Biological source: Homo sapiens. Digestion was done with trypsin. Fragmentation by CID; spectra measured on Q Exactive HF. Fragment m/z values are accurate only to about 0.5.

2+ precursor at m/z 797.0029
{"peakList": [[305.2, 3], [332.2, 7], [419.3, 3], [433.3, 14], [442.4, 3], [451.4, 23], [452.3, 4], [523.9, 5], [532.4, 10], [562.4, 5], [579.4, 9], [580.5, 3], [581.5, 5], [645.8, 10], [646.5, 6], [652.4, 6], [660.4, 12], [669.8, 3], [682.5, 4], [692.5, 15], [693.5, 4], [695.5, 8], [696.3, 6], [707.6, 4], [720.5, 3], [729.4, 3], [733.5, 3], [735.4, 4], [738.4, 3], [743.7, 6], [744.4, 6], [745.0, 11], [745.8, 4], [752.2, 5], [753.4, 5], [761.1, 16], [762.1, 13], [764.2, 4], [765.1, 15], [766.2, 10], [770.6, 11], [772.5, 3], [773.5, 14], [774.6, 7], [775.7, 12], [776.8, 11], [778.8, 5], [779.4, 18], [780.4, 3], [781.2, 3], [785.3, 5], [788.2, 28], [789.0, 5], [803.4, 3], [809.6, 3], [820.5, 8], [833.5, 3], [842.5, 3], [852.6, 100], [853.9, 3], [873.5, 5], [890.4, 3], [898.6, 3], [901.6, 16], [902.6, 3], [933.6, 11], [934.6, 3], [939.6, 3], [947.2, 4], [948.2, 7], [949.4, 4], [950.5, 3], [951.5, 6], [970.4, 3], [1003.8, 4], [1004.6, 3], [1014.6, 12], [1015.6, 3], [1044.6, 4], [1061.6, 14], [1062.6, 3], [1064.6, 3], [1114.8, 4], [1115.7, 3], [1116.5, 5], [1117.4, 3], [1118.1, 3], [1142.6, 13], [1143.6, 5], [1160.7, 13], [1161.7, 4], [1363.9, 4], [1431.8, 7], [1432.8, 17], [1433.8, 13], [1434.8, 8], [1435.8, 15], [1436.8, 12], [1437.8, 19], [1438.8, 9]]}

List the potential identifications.
[TMTpro]-QVQLQLQK[TMTpro]
Confidence: confident, 99%

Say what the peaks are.
433.3	b1
451.4	y1
452.3	y1 13C
532.4	b2
562.4	y2-NH3
579.4	y2
580.5	y2 13C
660.4	b3
692.5	y3
693.5	y3 13C
773.5	b4
774.6	b4 13C
788.2	p-H2O 2+
820.5	y4
873.5	a5
901.6	b5
902.6	b5 13C
933.6	y5
934.6	y5 13C
1014.6	b6
1015.6	b6 13C
1044.6	y6-NH3
1061.6	y6
1062.6	y6 13C
1142.6	b7
1160.7	y7
1161.7	y7 13C

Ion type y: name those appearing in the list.
y1, y2, y3, y4, y5, y6 and y7.

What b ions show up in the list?
b1, b2, b3, b4, b5, b6 and b7.

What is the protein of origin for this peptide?
Cip1-interacting zinc finger protein (CIZ1, Q9ULV3), residues 418 to 425.